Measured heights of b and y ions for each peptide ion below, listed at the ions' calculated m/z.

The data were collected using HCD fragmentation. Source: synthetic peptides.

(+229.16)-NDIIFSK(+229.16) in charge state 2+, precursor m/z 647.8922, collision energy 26
344.213: 19 = b1
376.276: 19 = y1
459.240: 100 = b2
463.308: 30 = y2
572.324: 40 = b3
610.376: 49 = y3
685.408: 39 = b4
723.460: 37 = y4
832.477: 18 = b5
836.544: 52 = y5
919.509: 7 = b6
951.571: 13 = y6

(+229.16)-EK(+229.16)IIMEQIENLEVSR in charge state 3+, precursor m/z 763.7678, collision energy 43
175.119: 79 = y1
262.151: 22 = y2
358.739: 91 = b2^2
359.213: 36 = b1
361.219: 48 = y3
415.281: 100 = b3^2
471.823: 87 = b4^2
490.262: 14 = y4
537.343: 44 = b5^2
601.865: 53 = b6^2
603.346: 12 = y5
665.894: 60 = b7^2
716.471: 16 = b2
717.389: 22 = y6
722.436: 10 = b8^2
786.957: 10 = b9^2
829.555: 10 = b3
843.979: 4 = b10^2
846.432: 20 = y7
942.639: 8 = b4
959.516: 11 = y8
966.045: 2 = y14^2
1073.679: 4 = b5
1087.574: 8 = y9
1202.722: 5 = b6
1216.617: 7 = y10
1330.781: 3 = b7
1347.657: 7 = y11
1460.741: 3 = y12

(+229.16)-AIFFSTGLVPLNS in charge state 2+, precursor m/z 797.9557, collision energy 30
220.093: 28 = y2
301.207: 3 = b1
333.177: 6 = y3
414.291: 8 = b2
430.230: 100 = y4
529.298: 4 = y5
561.360: 11 = b3
708.428: 12 = b4
795.460: 7 = b5
896.508: 6 = b6
953.529: 30 = b7
1066.613: 53 = b8
1165.682: 47 = b9

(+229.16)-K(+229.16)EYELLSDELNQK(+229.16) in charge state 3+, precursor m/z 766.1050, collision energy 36
294.218: 3 = b1^2
358.739: 17 = b2^2
376.276: 64 = y1
440.271: 10 = b3^2
504.334: 23 = y2
504.792: 100 = b4^2
561.334: 68 = b5^2
587.428: 4 = b1
617.876: 41 = b6^2
618.377: 57 = y3
661.392: 11 = b7^2
716.471: 4 = b2
718.906: 58 = b8^2
731.461: 20 = y4
783.427: 30 = b9^2
839.969: 7 = b10^2
860.504: 11 = y5
879.534: 3 = b3
896.990: 3 = b11^2
975.531: 7 = y6
1008.577: 11 = b4
1062.563: 21 = y7
1121.661: 7 = b5
1175.647: 5 = y8
1234.745: 4 = b6
1288.731: 3 = y9

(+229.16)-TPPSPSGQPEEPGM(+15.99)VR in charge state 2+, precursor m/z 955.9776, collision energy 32
175.119: 10 = y1
274.187: 3 = y2
331.218: 96 = b1
428.271: 1 = b2
558.261: 4 = y10^2
575.297: 22 = y5
612.355: 15 = b4
650.304: 3 = y12^2
693.820: 2 = y13^2
704.340: 6 = y6
742.346: 4 = y14^2
790.872: 100 = y15^2
796.440: 2 = b6
853.462: 2 = b7
930.435: 12 = y8
981.520: 13 = b8
1115.515: 1 = y10
1202.547: 1 = y11
1207.616: 8 = b10
1299.600: 8 = y12
1336.658: 14 = b11
1386.632: 2 = y13
1483.685: 4 = y14
1580.737: 22 = y15

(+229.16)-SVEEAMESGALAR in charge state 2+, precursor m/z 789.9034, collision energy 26
175.119: 93 = y1
246.156: 13 = y2
317.202: 67 = b1
416.271: 60 = b2
487.299: 15 = y5
545.313: 72 = b3
574.331: 100 = y6
674.356: 66 = b4
703.373: 23 = y7
745.393: 43 = b5
834.414: 38 = y8
876.433: 37 = b6
905.451: 74 = y9
1005.476: 96 = b7
1034.494: 68 = y10
1092.508: 19 = b8
1149.530: 16 = b9
1163.536: 68 = y11
1220.567: 54 = b10
1262.604: 44 = y12
1333.651: 38 = b11

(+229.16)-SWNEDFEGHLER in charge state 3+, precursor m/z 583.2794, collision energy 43
175.119: 91 = y1
277.656: 34 = y4^2
304.162: 35 = y2
306.167: 12 = y5^2
317.202: 95 = b1
370.688: 2 = y6^2
417.246: 72 = y3
444.222: 3 = y7^2
503.282: 57 = b2
554.305: 27 = y4
566.257: 6 = y9^2
611.326: 100 = y5
617.324: 85 = b3
740.369: 43 = y6
746.367: 27 = b4
861.394: 83 = b5
887.437: 22 = y7
1002.464: 7 = y8
1008.462: 5 = b6
1131.506: 3 = y9
1137.505: 4 = b7

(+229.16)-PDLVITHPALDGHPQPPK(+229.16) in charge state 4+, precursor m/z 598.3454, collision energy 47
237.168: 14 = y2^2
285.694: 23 = y3^2
376.276: 100 = y1
398.250: 1 = y5^2
442.250: 71 = b2
473.328: 87 = y2
495.290: 1 = y7^2
503.300: 8 = b7^2
551.827: 2 = b8^2
555.334: 60 = b3
570.381: 69 = y3
587.345: 5 = b9^2
654.402: 58 = b4
693.391: 1 = y11^2
698.440: 1 = y4
701.401: 2 = b11^2
729.911: 1 = b12^2
767.486: 22 = b5
795.493: 5 = y5
868.534: 14 = b6
1005.593: 2 = b7

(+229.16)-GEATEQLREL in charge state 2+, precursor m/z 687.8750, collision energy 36
132.102: 8 = y1
261.145: 6 = y2
287.192: 31 = b1
416.234: 68 = b2
417.246: 28 = y3
480.261: 2 = y8^2
487.271: 44 = b3
530.330: 15 = y4
557.806: 100 = b8^2
588.319: 64 = b4
622.328: 44 = b9^2
658.388: 56 = y5
717.362: 100 = b5
787.431: 10 = y6
845.420: 91 = b6
888.479: 14 = y7
958.504: 24 = b7
959.516: 41 = y8
1088.558: 10 = y9

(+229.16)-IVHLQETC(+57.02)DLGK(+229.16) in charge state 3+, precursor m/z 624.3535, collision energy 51
290.194: 18 = b3^2
343.254: 74 = b1
346.736: 1 = b4^2
376.276: 8 = y1
410.766: 2 = b5^2
433.297: 23 = y2
442.323: 100 = b2
546.381: 10 = y3
579.382: 38 = b3
661.408: 4 = y4
692.466: 4 = b4
821.439: 1 = y5